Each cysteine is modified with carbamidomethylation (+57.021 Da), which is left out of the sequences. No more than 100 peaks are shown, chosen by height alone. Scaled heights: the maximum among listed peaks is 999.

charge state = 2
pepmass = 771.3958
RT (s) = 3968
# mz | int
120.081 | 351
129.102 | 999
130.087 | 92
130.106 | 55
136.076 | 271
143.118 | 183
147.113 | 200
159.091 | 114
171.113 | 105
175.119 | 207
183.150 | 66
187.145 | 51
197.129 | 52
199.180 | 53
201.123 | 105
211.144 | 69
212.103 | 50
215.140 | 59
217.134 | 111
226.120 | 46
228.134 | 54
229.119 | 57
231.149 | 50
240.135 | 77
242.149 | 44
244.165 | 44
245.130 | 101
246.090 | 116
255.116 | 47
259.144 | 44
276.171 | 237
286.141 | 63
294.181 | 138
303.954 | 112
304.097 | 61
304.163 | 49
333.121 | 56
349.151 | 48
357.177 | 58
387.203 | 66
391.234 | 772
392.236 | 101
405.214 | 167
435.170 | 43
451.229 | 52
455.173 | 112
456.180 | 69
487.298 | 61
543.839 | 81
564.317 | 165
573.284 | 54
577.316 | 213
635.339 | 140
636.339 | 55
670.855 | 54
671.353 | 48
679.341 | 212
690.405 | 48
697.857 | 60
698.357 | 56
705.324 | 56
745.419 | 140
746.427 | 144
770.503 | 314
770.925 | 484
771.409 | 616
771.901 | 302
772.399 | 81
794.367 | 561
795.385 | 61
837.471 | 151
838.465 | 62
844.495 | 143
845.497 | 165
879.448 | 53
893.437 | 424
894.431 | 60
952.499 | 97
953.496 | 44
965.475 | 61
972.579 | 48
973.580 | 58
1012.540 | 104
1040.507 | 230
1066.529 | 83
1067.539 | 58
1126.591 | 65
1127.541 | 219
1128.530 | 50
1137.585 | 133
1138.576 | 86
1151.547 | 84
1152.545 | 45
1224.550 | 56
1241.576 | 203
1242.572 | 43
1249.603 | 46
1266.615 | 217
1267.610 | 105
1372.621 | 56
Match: FKEANN[Deamidated]FLWPFK (confidence 0.95)
PTMs: deamidation on N6
Chemical formula: C77H104N16O18
Calculated mass: 1540.7715 Da
Backbone bonds with an ion: 11 of 11
Measured neutral mass: 1540.777 Da
Ion assignments: y1-H2O = 129.102, y3 = 391.234, imm F = 120.081, b2 = 276.171, y10 = 1266.615, y4 = 577.316, y1 = 147.113, b3 = 405.214, y6 = 837.471, y2 = 294.181, y9 = 1137.585, imm W = 159.091, y10 iso1 = 1267.610, y3 iso1 = 392.236, y7 = 952.499, y1-NH3 = 130.087, b9 = 1151.547, y8 = 1066.529, b3-H2O = 387.203, b8 = 965.475, y11++ = 697.857, y8 iso1 = 1067.539, y11++ iso1 = 698.357, b6 = 705.324, y1-H2O iso1 = 130.106, y5 = 690.405, y10-NH3 = 1249.603, b9 iso1 = 1152.545, b2-NH3 = 259.144, y7 iso1 = 953.496

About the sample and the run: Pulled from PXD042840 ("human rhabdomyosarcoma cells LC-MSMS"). The sample comes from Homo sapiens. Experimental condition: run type: blank. The enzyme used for digestion was trypsin. MS2 spectra: HCD, acquired on Q Exactive HF.